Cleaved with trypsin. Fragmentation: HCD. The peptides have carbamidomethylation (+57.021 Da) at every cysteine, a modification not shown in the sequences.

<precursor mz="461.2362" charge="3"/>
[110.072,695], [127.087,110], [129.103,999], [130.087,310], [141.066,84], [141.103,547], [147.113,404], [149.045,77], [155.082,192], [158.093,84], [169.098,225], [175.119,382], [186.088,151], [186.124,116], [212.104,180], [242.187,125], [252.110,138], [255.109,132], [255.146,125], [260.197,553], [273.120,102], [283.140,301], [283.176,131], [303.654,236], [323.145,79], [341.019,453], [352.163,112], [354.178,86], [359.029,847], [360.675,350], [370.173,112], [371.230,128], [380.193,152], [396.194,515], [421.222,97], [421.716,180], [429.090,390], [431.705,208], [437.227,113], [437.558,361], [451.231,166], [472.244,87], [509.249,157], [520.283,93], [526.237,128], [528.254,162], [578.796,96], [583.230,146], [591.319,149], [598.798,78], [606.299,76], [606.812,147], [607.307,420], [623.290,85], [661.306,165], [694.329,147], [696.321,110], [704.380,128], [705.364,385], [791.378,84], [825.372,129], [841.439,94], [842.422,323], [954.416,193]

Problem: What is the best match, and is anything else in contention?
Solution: APGGASVHNAMQ(deam)LK
Est. probability: 99%
Competing matches: -

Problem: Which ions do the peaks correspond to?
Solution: 110.07: immonium H; 129.10: y1-H2O+; 130.09: y1-NH3+; 141.10: a2+; 147.11: y1+; 169.10: b2+; 186.09: GGA internal; 212.10: PGG internal; 242.19: y2-H2O+; 255.15: a4+; 260.20: y2+; 273.12: GGAS internal; 283.14: b4+; 323.15: HNA internal; 354.18: b5+; 370.17: PGGAS internal; 371.23: y3-H2O+; 396.19: b9++; 421.72: y7++; 437.56: y13+++; 520.28: y4+; 578.80: y11++; 591.32: y5+; 598.80: y12-NH3++; 607.31: y12++; 705.36: y6+; 791.38: b9+; 842.42: y7+